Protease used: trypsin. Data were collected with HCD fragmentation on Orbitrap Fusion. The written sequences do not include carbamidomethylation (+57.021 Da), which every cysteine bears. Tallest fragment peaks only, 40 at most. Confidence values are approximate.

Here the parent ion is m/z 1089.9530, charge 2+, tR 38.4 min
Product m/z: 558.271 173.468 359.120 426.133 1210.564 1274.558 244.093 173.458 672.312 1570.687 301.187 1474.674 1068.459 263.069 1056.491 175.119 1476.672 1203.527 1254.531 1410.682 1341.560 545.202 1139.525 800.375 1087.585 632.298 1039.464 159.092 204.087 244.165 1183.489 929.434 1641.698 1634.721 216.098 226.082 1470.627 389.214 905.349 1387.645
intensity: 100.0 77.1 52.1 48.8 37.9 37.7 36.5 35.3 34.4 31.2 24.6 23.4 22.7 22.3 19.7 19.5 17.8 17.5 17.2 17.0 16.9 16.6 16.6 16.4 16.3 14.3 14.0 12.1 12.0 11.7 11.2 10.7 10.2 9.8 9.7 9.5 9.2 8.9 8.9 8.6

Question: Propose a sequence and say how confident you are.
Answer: NEDWCSLAM(ox)QQQNPCGPK [0.99]

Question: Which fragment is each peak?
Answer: 159.092 = imm. W, 216.098 = a2, 226.082 = b2-H2O, 244.093 = b2, 244.165 = y2, 301.187 = y3, 359.120 = b3, 545.202 = b4, 558.271 = y5, 672.312 = y6, 800.375 = y7, 905.349 = b7, 1039.464 = y9-NH3, 1056.491 = y9, 1139.525 = y10-CH4SO, 1203.527 = y10, 1210.564 = y11-CH4SO, 1274.558 = y11, 1387.645 = y12, 1410.682 = y13-CH4SO, 1474.674 = y13, 1634.721 = y14

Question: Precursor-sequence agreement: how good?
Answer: m/z (calc) = 1089.9537; error = -0.6 ppm.